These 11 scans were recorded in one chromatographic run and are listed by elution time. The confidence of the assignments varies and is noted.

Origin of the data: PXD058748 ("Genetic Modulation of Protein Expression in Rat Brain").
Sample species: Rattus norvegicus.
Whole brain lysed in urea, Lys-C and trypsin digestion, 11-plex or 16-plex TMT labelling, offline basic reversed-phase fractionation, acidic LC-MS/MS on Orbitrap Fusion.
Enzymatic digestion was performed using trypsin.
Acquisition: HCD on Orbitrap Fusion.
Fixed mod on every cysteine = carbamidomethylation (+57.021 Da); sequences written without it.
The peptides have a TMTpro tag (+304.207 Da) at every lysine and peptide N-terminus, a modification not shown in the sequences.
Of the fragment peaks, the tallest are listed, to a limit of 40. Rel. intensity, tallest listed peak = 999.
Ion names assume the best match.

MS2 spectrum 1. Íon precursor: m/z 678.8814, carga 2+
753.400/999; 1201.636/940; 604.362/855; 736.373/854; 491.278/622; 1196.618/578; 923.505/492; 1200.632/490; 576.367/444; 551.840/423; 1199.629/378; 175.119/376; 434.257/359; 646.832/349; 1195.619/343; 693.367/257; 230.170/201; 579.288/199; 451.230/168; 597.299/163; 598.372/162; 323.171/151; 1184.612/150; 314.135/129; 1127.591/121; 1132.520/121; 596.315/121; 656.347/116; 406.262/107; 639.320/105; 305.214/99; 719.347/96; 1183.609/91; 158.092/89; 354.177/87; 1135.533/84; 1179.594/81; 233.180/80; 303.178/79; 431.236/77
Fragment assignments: 175.119 [y1], 303.178 [y2], 431.236 [y3], 656.347 [y5], 753.400 [y6], 923.505 [y8], 434.257 [b1], 491.278 [b2], 604.362 [b3], 158.092 [y1-NH3], 639.320 [y5-NH3], 736.373 [y6-NH3], 406.262 [a1], 576.367 [a3], 323.171 [int(PPQ)], 354.177 [int(PQQ)], 451.230 [int(PPQQ)], 579.288 [int(PPQQQ)], 305.214 [tag ion]
Candidates:
#1 EGIPPQQQR, almost certain, 99%
Explained intensity: 54%
Protein match: Ubiquitin-like protein NEDD8 (Nedd8, Q71UE8)
Residues: 34-42
Residues whose order the peaks leave open: P5-Q6

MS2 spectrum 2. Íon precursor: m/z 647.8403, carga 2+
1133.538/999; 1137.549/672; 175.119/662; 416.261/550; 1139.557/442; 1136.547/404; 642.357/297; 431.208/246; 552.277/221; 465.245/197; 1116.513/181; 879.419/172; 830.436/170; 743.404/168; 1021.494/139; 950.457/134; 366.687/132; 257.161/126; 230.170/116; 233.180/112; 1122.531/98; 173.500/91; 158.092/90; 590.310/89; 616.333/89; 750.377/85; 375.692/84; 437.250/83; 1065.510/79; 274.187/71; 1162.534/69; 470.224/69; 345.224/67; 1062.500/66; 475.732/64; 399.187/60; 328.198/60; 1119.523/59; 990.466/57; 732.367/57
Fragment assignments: 175.119 [y1], 274.187 [y2], 345.224 [y3], 416.261 [y4], 743.404 [y7], 830.436 [y8], 465.245 [b1], 552.277 [b2], 750.377 [b4], 879.419 [b5], 950.457 [b6], 1021.494 [b7], 158.092 [y1-NH3], 257.161 [y2-NH3], 328.198 [y3-NH3], 732.367 [b4-H2O], 437.250 [a1], 399.187 [int(PTEA)], 470.224 [int(PTEAA)]
Candidates:
#1 CSPTEAAVR, almost certain, 99%
Explained intensity: 42%
Protein match: Hyaluronan and proteoglycan link protein 1 (Hapln1, P03994)
Residues: 325-333
Residues whose order the peaks leave open: P3-T4

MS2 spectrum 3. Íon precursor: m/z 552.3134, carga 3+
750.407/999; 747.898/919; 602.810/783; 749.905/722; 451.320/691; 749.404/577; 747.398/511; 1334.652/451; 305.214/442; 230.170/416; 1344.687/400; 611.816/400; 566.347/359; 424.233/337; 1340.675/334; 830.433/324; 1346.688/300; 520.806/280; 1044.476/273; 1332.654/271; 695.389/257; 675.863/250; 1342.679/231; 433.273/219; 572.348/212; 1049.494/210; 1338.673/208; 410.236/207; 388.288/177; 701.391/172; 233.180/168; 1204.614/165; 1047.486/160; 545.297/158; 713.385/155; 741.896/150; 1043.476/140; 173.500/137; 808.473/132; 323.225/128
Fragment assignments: 451.320 [y1], 566.347 [y2], 695.389 [y3], 808.473 [y4], 433.273 [b1], 424.233 [b4^2], 545.297 [b6^2], 1204.614 [b7], 602.810 [b7^2], 572.348 [b2-NH3], 701.391 [b3-NH3], 830.433 [b4-NH3], 305.214 [tag ion]
Candidates:
#1 QREELEDK, almost certain, 99%
Explained intensity: 32%
Residues whose order the peaks leave open: R2-E4

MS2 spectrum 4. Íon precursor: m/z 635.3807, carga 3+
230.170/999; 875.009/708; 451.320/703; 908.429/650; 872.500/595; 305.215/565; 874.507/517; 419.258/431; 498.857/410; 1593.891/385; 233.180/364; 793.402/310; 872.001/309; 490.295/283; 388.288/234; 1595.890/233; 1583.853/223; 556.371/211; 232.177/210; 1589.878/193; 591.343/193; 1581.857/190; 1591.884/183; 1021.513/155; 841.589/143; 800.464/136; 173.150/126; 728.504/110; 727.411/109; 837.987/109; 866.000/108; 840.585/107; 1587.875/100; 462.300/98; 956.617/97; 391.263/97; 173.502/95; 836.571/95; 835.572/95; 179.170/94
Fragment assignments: 451.320 [y1], 498.857 [y3^2], 556.371 [y4^2], 419.258 [b1], 490.295 [b2], 591.343 [b3], 793.402 [b5], 908.429 [b6], 1021.513 [b7], 727.411 [b8^2], 391.263 [a1], 462.300 [a2], 305.215 [tag ion]
Candidates:
#1 NATSDDIKK, almost certain, 99%
Explained intensity: 38%
Protein match: DnaJ homolog subfamily C member 5 (Dnajc5, P60905)
Residues: 25-33
Residues whose order the peaks leave open: S4-D5

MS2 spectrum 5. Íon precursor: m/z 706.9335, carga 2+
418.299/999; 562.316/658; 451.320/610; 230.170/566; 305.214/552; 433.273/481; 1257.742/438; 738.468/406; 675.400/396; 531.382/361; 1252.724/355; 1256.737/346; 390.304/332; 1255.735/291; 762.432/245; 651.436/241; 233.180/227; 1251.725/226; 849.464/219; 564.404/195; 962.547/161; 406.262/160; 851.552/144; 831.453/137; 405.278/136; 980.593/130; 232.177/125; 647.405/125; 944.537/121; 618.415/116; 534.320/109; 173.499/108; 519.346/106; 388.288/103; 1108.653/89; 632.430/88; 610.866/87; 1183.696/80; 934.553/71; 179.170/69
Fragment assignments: 451.320 [y1], 564.404 [y2], 651.436 [y3], 738.468 [y4], 851.552 [y5], 980.593 [y6], 433.273 [b1], 562.316 [b2], 675.400 [b3], 762.432 [b4], 849.464 [b5], 962.547 [b6], 831.453 [b5-H2O], 944.537 [b6-H2O], 405.278 [a1], 534.320 [a2], 647.405 [a3], 934.553 [a6], 305.214 [tag ion]
Candidates:
#1 QEISSLK, more likely than not, 70%
#2 QELSSLK, less likely, 30%
The I/L forms fit the peaks equally well.

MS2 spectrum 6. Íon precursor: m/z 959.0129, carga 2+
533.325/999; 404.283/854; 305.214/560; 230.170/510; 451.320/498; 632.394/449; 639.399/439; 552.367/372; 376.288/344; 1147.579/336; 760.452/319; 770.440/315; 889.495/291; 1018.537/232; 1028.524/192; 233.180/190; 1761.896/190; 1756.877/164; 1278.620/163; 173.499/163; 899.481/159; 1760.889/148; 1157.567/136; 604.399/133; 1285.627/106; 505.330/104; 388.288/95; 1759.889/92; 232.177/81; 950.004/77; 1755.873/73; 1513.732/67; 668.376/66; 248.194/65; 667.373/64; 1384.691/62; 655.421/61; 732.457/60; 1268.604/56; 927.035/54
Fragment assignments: 451.320 [y1], 552.367 [y2], 639.399 [y3], 770.440 [y4], 899.481 [y5], 1028.524 [y6], 1157.567 [y7], 1285.627 [y8], 1384.691 [y9], 1513.732 [y10], 404.283 [b1], 533.325 [b2], 632.394 [b3], 760.452 [b4], 889.495 [b5], 1018.537 [b6], 1147.579 [b7], 1278.620 [b8], 1268.604 [y8-NH3], 376.288 [a1], 505.330 [a2], 604.399 [a3], 732.457 [a4], 950.004 [parent-H2O^2], 305.214 [tag ion]
Candidates:
#1 VEVQEEEMSTK, almost certain, 99%
Explained intensity: 78%
Protein match: A-kinase anchor protein 12 (Akap12, Q5QD51)
Residues: 1654-1664
Residues whose order the peaks leave open: none

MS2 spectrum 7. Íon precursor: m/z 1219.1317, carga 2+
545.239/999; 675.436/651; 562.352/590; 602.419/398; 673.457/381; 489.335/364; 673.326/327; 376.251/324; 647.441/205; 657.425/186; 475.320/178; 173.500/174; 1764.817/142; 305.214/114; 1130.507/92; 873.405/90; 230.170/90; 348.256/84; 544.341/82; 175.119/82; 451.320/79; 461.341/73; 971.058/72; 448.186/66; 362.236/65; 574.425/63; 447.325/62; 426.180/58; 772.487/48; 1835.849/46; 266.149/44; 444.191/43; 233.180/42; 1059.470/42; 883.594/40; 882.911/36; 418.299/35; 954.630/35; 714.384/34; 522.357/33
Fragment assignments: 175.119 [y1], 673.326 [y6], 873.405 [y8], 1059.470 [y10], 1130.507 [y11], 1764.817 [y17], 882.911 [y17^2], 1835.849 [y18], 376.251 [b1], 489.335 [b2], 602.419 [b3], 673.457 [b4], 883.594 [b6], 954.630 [b7], 348.256 [a1], 461.341 [a2], 574.425 [a3], 305.214 [tag ion]
Candidates:
#1 ALLAPLASHEAGEAEPGSQER, almost certain, 99%
Explained intensity: 42%
Residues whose order the peaks leave open: P5-L6, S8-E10, G12-E13, A14-E15, P16-E20

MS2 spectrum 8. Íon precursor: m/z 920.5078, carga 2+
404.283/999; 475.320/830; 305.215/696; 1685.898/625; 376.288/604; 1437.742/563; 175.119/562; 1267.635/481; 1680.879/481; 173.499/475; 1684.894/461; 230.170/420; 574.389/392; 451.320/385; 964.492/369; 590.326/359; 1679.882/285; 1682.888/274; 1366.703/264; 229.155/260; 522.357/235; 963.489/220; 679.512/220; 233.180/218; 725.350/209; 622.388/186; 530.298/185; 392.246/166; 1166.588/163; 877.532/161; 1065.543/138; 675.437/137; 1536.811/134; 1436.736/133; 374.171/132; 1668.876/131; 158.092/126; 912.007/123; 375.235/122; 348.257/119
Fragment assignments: 175.119 [y1], 375.235 [y3], 590.326 [y5], 963.489 [y8], 1436.736 [y13], 404.283 [b1], 475.320 [b2], 574.389 [b3], 675.437 [b4], 877.532 [b6], 158.092 [y1-NH3], 376.288 [a1], 374.171 [int(PFE)], 305.215 [tag ion]
Candidates:
#1 VAVTTTPFENTSIR, almost certain, 99%
Explained intensity: 42%
Residues whose order the peaks leave open: P7-E9, N10-T11, S12-I13

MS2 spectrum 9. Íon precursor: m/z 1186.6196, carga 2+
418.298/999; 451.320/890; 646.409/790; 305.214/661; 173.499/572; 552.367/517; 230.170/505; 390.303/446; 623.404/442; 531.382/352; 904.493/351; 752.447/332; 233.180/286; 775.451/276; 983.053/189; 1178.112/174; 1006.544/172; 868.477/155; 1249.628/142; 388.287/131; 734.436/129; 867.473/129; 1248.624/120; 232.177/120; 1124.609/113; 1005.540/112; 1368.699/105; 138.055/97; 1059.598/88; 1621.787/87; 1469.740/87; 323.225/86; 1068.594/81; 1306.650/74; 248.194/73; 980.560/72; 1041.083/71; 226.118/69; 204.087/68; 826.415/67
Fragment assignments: 451.320 [y1], 552.367 [y2], 623.404 [y3], 752.447 [y4], 867.473 [y5], 980.560 [y6], 1124.609 [y8], 418.298 [b1], 531.382 [b2], 646.409 [b3], 775.451 [b4], 904.493 [b5], 1005.540 [b6], 1248.624 [b9], 734.436 [y4-H2O], 390.303 [a1], 1178.112 [parent-NH3^2], 305.214 [tag ion], 1249.628 [b9+i]
Candidates:
#1 LLDEETGGEGSLDEATK, almost certain, 99%
Explained intensity: 69%
Residues whose order the peaks leave open: G7-E9, G10-S11

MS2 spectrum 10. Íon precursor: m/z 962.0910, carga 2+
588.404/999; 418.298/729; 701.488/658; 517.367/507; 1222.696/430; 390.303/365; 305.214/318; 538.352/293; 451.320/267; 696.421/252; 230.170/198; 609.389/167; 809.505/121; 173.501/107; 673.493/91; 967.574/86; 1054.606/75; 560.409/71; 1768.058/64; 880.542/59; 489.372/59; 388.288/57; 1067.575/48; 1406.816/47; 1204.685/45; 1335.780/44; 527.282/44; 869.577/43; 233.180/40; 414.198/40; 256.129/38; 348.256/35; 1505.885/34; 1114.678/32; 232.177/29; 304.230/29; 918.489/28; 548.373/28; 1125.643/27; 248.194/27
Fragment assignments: 451.320 [y1], 538.352 [y2], 609.389 [y3], 696.421 [y4], 809.505 [y5], 880.542 [y6], 967.574 [y7], 1054.606 [y8], 1125.643 [y9], 1222.696 [y10], 1335.780 [y11], 1406.816 [y12], 1505.885 [y13], 418.298 [b1], 517.367 [b2], 588.404 [b3], 701.488 [b4], 869.577 [b6], 1114.678 [b9], 1204.685 [y10-H2O], 390.303 [a1], 489.372 [a2], 560.409 [a3], 673.493 [a4], 256.129 [int(PAS)], 414.198 [int(PASSA)], 527.282 [int(PASSAL)], 305.214 [tag ion]
Candidates:
#1 IVALPASSALSASK, almost certain, 99%
Explained intensity: 90%
Protein match: Metabotropic glycine receptor (Gpr158, D4A6L0)
Residues: 1183-1196
Residues whose order the peaks leave open: none

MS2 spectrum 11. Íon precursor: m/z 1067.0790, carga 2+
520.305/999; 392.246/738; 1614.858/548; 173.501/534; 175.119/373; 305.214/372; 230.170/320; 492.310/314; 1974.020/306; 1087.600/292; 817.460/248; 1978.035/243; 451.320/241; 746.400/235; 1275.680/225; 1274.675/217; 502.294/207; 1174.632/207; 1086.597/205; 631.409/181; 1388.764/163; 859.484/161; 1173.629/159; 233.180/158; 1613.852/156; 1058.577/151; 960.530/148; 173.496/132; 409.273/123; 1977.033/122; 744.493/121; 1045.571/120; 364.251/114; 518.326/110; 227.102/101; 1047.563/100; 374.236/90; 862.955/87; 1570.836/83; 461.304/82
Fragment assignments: 175.119 [y1], 817.460 [y7], 1086.597 [y10], 1173.629 [y11], 1274.675 [y12], 1613.852 [y15], 392.246 [b1], 520.305 [b2], 746.400 [b4], 859.484 [b5], 960.530 [b6], 1047.563 [b7], 862.955 [y16-NH3^2], 502.294 [b2-H2O], 364.251 [a1], 492.310 [a2], 227.102 [int(PE)], 305.214 [tag ion], 1174.632 [y11+i], 1275.680 [y12+i]
Candidates:
#1 SQPELTSPATPMTSLLR, almost certain, 99%
Explained intensity: 57%
Protein match: Sodium- and chloride-dependent GABA transporter 2 (Slc6a13, P31646)
Residues: 578-594
Residues whose order the peaks leave open: P3-E4, P8-T10, P11-L16